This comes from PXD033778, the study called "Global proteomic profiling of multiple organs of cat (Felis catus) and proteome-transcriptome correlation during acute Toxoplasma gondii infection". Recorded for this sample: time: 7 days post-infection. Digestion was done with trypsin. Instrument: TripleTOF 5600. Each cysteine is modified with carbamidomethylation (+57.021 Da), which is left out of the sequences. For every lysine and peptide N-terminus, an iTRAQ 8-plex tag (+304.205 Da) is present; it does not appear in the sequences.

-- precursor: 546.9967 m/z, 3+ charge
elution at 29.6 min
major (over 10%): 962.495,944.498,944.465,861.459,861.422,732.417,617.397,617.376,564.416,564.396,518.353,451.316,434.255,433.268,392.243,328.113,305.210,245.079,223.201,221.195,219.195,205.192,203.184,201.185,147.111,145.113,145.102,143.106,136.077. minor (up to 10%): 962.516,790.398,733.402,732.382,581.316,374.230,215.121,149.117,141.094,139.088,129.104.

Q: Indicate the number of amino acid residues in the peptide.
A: 9 residues long.

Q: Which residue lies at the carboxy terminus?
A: Lysine (K).

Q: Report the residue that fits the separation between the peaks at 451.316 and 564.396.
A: Taking the difference yields 113.080, in agreement with leucine or isoleucine (L/I), residue mass 113.084.

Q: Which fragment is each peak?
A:
mz,ion
451.32,y1
433.27,b1
564.40,y2
732.42,b4
944.50,b6-H2O
305.21,intact tag
861.46,b5
617.40,b3
518.35,a2
962.52,b6

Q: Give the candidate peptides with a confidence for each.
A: QLADETLLK
Chance of being right: 0.99
Not ruled out: none

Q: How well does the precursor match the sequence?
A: The calculated m/z is 547.0011, so the error is -8.0 ppm.

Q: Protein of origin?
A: Lamin B1 (LMNB1, A0ABI7YMP2), residues 220 to 228.